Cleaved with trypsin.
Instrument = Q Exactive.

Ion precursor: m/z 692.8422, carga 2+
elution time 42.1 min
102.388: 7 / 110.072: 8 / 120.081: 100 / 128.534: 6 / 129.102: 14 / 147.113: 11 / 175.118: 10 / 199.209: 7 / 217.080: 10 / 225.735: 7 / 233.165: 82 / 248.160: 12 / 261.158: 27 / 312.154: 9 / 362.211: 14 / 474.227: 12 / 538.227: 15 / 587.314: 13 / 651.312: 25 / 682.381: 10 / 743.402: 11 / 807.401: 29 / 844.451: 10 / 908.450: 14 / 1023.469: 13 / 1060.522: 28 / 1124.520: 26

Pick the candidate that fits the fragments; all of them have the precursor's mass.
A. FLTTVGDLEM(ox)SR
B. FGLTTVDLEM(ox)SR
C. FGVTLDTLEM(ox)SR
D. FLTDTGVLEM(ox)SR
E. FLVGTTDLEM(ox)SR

D; FLTDTGVLEM(ox)SR.

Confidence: 99%
Identified fragments: imm F = 120.081, y(1) = 175.118, internal-TD = 217.080, a(2) = 233.165, b(2) = 261.158, b(3) = 362.211, y(4)-CH4SO = 474.227, y(4) = 538.227, y(5)-CH4SO = 587.314, y(5) = 651.312, y(7)-CH4SO = 743.402, y(7) = 807.401, y(8)-CH4SO = 844.451, y(8) = 908.450, y(9) = 1023.469, y(10)-CH4SO = 1060.522, y(10) = 1124.520